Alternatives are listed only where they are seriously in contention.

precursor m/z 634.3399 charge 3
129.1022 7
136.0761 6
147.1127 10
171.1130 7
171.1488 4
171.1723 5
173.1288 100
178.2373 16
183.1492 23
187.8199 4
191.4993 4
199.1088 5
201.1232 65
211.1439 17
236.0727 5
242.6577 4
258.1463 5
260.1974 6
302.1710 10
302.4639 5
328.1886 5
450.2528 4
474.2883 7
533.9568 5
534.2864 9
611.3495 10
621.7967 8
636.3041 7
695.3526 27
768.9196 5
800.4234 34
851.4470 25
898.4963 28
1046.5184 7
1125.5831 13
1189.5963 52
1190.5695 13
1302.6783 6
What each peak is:
mz,ion
147.1127,y1
260.1974,y2
474.2883,y4
611.3495,y5
898.4963,y8
1189.5963,y11
1302.6783,y12
695.3526,y13²⁺
800.4234,y15²⁺
201.1232,b2
302.1710,b3
129.1022,y1-H2O
1125.5831,y11-CH4SO
173.1288,a2
171.1130,internal-LG
183.1492,internal-PL-CO
199.1088,internal-TP
211.1439,internal-PL
258.1463,internal-SLG
328.1886,internal-DVL
Best candidate: SITPLSLGSM(ox)SSLHDVLK
How sure: high, 99%
Runners-up: nothing close
PTMs: oxidation on M10 | Molecular formula: C82H141N21O28S | Theoretical neutral mass: 1899.9976 Da | Mass error: +0.2 ppm | Explained intensity: 76% | Neutral mass: 1899.998 Da | Order not shown by the fragments: S1-I2, P4-L5, G8-M10, S11-L13, D15-V16

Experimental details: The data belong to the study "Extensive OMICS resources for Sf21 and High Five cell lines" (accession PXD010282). Species listed for the study: Spodoptera frugiperda and Trichoplusia ni. Conditions of this sample: strain: High Five; material: cells; extract: tryptic peptides, high pH reversed-phase prefractionated; method: MaxQuant Andromeda peak list, HCD FTMS. Digestion protease: trypsin. Where isotope peaks gave a fragment's charge, it was converted to its singly charged m/z.